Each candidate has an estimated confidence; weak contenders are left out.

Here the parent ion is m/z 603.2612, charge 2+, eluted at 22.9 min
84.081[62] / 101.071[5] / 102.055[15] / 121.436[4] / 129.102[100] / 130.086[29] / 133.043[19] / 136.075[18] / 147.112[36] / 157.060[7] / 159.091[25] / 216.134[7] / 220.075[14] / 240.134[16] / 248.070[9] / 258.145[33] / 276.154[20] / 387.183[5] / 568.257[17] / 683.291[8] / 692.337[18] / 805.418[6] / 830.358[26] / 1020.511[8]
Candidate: C[Carbamidomethyl]SKFDYEEK
ID confidence: 99%
Next best: none
Mods: carbamidomethylation on C1; Calculated monoisotopic mass: 1204.5070 Da; Error: +0.7 ppm; Backbone bonds with an ion: 6 of 8; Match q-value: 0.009; Residues whose order the peaks leave open: C1-S2, Y6-E7
Peaks accounted for: [(147.11, "y1"), (276.15, "y2"), (568.26, "y4"), (683.29, "y5"), (830.36, "y6"), (248.07, "b2"), (129.10, "y1-H2O"), (130.09, "y1-NH3"), (258.15, "y2-H2O"), (387.18, "y3-H2O"), (133.04, "a1"), (220.08, "a2"), (216.13, "internal-SK"), (84.08, "imm. K-NH3"), (102.06, "imm. E"), (136.08, "imm. Y")]

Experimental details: Organism: Dreissena polymorpha. Proteolysis: trypsin. The measurements were made on Q Exactive HF.